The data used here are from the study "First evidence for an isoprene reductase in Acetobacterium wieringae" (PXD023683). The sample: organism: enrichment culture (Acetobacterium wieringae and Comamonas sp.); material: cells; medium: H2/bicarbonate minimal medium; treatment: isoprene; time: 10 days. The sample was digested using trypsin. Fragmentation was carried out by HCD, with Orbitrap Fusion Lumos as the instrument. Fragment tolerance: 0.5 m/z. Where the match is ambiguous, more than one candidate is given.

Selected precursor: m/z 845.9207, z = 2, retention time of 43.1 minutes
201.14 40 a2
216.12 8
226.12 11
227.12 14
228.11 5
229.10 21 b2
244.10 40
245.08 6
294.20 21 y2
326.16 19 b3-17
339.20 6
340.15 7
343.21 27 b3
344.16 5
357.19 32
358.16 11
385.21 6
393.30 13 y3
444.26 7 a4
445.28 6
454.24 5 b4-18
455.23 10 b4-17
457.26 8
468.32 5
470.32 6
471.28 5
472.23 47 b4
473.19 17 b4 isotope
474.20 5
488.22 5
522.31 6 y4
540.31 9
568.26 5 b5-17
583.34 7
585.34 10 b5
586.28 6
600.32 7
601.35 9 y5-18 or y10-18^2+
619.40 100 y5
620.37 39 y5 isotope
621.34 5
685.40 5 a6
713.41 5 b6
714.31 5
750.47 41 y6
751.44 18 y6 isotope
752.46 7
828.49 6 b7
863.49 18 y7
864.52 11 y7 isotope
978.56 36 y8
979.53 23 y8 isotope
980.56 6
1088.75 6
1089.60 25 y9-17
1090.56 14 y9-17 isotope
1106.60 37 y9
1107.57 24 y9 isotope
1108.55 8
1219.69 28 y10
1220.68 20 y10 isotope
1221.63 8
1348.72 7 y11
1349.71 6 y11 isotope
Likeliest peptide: DINELQDIMPEVFK - 0.99
Precursor mass error: -0.9 ppm; Explained intensity: 73%; Bonds covered: 11 of 13; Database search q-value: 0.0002; Residues the ladder does not order: D1-I2, F13-K14